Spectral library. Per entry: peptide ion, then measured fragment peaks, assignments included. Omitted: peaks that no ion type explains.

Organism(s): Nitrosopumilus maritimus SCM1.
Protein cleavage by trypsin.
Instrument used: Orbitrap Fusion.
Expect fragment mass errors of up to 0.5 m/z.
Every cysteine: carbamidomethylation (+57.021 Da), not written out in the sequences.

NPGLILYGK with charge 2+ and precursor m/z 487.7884
	129.2  1.00 (y1-H2O)
	136.1  0.76 (Imm-Y)
	147.2  0.42 (y1)
	187.2  0.31 (y2-NH3)
	204.2  0.32 (y2)
	212.2  0.25 (b2)
	367.3  0.37 (y3)
	430.8  0.61 (y8++)
	480.3  0.78 (y4)
	593.4  0.36 (y5)
	706.5  0.26 (y6)
	763.5  0.36 (y7)
Probability correct: 0.99

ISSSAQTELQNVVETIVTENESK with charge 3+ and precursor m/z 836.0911
	477.3  0.17 (y4)
	574.3  0.15 (b6)
	606.3  0.15 (y5)
	629.9  0.27 (b12++)
	679.4  0.11 (b13++)
	707.4  0.43 (y6)
	708.4  0.18 (y6 isotope)
	804.4  0.12 (b8)
	806.4  1.00 (y7)
	807.5  0.36 (y7 isotope)
	919.5  0.20 (y8)
	1020.5  0.28 (y9)
	1021.5  0.20 (y9 isotope)
	1045.6  0.11 (b10)
	1132.5  0.11 (y10-NH3)
	1149.6  0.43 (y10)
	1150.6  0.30 (y10 isotope)
	1159.6  0.28 (b11)
	1248.7  0.34 (y11)
	1249.7  0.31 (y11 isotope)
	1258.7  0.22 (b12)
	1259.6  0.11 (b12 isotope)
Probability correct: 0.99